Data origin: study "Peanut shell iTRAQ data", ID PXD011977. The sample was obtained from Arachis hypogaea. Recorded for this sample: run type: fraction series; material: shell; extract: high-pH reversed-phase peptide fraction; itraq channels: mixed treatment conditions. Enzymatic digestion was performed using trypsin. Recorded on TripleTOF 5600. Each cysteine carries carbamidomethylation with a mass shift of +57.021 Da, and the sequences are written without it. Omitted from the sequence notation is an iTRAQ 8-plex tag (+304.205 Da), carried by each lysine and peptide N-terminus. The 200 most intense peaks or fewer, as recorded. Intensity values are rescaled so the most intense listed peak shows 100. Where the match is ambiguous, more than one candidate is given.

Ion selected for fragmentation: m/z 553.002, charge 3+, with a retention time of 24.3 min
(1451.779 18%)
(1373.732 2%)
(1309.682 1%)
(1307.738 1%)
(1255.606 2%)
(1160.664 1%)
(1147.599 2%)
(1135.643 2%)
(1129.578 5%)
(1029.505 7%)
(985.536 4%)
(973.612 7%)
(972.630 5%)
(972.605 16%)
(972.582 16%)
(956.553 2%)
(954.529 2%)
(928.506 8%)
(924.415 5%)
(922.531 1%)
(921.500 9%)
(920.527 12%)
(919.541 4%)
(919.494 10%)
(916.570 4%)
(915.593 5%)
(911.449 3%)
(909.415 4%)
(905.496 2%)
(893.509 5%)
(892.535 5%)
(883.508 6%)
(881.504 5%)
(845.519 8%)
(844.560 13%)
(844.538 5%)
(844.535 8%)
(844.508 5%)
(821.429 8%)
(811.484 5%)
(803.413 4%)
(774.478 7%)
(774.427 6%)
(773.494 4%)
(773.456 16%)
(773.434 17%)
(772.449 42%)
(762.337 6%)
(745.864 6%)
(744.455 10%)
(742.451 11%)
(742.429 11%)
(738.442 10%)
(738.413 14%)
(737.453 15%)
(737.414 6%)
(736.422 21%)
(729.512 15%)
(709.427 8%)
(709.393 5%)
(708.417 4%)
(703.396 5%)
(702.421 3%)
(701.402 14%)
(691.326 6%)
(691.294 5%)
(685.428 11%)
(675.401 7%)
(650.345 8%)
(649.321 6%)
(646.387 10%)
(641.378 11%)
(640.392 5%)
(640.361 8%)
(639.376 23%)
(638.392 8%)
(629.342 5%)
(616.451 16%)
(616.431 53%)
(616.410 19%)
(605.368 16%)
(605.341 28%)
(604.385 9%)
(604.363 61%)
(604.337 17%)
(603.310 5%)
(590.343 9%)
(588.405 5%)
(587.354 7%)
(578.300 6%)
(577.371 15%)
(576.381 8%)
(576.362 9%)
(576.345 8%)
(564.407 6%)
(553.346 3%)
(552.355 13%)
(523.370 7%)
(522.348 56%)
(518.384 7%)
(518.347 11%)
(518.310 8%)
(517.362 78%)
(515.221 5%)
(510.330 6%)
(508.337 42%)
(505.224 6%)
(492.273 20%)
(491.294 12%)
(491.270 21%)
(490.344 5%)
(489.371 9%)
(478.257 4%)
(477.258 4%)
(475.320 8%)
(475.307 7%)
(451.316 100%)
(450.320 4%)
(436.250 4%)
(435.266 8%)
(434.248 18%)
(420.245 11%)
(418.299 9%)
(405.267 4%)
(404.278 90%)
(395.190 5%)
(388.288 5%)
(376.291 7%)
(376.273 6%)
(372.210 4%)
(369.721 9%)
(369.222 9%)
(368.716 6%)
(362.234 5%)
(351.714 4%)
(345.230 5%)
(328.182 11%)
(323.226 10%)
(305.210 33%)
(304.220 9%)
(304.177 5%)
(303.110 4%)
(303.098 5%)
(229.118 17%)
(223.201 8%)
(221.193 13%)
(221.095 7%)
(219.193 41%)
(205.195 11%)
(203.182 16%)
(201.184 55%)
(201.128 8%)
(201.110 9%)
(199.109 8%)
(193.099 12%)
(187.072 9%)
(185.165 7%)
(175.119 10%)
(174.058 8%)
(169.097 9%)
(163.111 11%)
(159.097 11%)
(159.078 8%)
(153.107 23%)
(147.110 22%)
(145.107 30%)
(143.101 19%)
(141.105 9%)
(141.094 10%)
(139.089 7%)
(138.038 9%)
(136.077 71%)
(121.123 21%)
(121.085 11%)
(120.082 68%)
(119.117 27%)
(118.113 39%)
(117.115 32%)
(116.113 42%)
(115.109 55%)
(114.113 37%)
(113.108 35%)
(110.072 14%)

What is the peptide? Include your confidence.
VLVIDAGYAK 0.99

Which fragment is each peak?
  113.108 tag reporter
  114.113 tag reporter
  115.109 tag reporter
  116.113 tag reporter
  117.115 tag reporter
  118.113 tag reporter
  119.117 tag reporter
  121.123 tag reporter
  136.077 imm. Y
  305.210 whole tag
  328.182 VID internal
  376.291 a1
  404.278 b1
  451.316 y1
  489.371 a2
  517.362 b2
  522.348 y2
  616.431 b3
  685.428 y3
  729.512 b4
  742.451 y4
  844.535 b5
  915.593 b6
  928.506 y6
  972.605 b7
  973.612 b7 isotope
  1135.643 b8

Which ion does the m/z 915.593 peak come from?
The signal at m/z 915.593 corresponds to b6, namely the first 6 residues (VLVIDA), charge 1+.

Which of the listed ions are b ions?
b1, b2, b3, b4, b5, b6, b7 and b8.

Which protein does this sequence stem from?
ABC-type xenobiotic transporter (Ahy_A04g020807, A0A445DIM0), residues 1461 to 1470; the same sequence is also encoded elsewhere (other genes: 1).